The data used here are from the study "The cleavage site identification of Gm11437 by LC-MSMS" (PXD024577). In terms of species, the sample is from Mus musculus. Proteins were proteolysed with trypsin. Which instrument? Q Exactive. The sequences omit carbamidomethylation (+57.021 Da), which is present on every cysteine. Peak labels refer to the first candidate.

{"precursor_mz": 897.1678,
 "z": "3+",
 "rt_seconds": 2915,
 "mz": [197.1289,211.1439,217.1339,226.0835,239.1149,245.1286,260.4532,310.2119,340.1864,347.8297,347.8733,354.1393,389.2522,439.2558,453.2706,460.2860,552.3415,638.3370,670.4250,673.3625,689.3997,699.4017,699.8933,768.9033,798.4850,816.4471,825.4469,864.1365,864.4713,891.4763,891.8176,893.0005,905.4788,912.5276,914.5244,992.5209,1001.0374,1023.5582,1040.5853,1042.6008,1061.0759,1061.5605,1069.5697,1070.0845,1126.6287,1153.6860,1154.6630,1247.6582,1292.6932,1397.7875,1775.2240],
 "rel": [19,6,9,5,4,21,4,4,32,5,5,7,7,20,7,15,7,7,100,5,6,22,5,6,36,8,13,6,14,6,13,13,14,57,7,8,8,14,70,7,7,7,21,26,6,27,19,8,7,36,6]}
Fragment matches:
  389.2522 y3+ +TLR
  460.2860 y4+ +A
  670.4250 y6+ +PI
  798.4850 y7+ +Q
  912.5276 y8+ +N
  1040.5853 y9+ +Q
  1153.6860 y10+ +I
  1397.7875 y12+ +PF
  699.4017 y12++
  893.0005 y16++
  1001.0374 y18++ +TD
  1069.5697 y19++ +H
  864.1365 y23+++
  197.1289 b2+ +VP
  310.2119 b3+ +L
  439.2558 b4+ +E
  552.3415 b5+ +I
  689.3997 b6+ +H
  905.4788 b8+ +TD
  1292.6932 b12+
  768.9033 b14++ +PF
  825.4469 b15++ +I
  1023.5582 y9-NH3+
  992.5209 y18-NH3++
  1061.0759 y19-NH3++
  638.3370 b12-NH3++
  816.4471 b15-H2O++
  891.4763 precursor-NH3+++
  211.1439 internal PL
  217.1339 internal PF-CO
  239.1149 internal HT
  245.1286 internal PF
  340.1864 internal PLE
  354.1393 internal HTD
  453.2706 internal PLEI
  864.4713 y23+++ isotope
  891.8176 precursor-NH3+++ isotope
Top candidate: VPLEIHTDTKGTPFIQNQPIATLR
Posterior probability: 0.99
Calculated monoisotopic mass: 2688.4599 Da | Mass error: +8.1 ppm | Bonds covered: 15 of 23 | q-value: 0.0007 | From protein: Uncharacterized protein C17orf78 homolog (Gm11437, Q5QR91)